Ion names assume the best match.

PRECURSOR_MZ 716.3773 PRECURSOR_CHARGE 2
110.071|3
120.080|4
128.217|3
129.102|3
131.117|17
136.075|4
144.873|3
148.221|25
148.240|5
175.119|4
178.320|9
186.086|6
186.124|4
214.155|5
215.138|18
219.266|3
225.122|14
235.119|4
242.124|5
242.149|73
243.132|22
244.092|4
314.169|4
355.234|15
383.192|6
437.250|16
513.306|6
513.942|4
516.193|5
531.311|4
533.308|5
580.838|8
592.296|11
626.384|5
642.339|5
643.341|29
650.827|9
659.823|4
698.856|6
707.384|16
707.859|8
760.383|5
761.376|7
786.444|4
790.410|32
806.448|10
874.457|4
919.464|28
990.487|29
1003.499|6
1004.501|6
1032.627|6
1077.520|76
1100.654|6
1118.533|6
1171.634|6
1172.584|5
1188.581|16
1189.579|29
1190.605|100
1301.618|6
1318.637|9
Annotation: 1190.61 = y10; 1077.52 = y9; 242.15 = b2; 790.41 = y6; 643.34 = y5; 990.49 = y8; 243.13 = internal EL; 215.14 = internal EL-CO; 355.23 = b3; 225.12 = b2-NH3; 650.83 = y11-H2O++; 707.86 = p-NH3++; 513.31 = b5; 1172.58 = y10-H2O; 642.34 = b6; 214.16 = a2; 175.12 = y1; 120.08 = F immonium
Proposed peptides:
* LQLSAEFPELER 99%
Modified residues: none; Elemental formula: C64H102N16O21; Monoisotopic mass: 1430.7405 Da; Error: -0.3 ppm; Explained intensity: 56%; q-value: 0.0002; Order not fixed by the main ion series: L1-Q2, P8-E11

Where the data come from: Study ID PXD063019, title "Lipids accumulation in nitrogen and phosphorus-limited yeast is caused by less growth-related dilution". Organisms in this study: Yarrowia lipolytica and Rhodotorula toruloides. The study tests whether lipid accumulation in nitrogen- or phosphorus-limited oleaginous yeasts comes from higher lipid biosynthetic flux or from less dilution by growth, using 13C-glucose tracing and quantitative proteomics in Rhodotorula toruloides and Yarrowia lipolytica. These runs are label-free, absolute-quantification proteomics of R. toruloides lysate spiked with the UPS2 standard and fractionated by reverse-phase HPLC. Recorded for this sample: strain: IFO0880; material: cells; method: label-free data-dependent acquisition, Orbitrap Fusion Lumos. Peptides were produced with trypsin as the protease. The peptide ions were fragmented by HCD.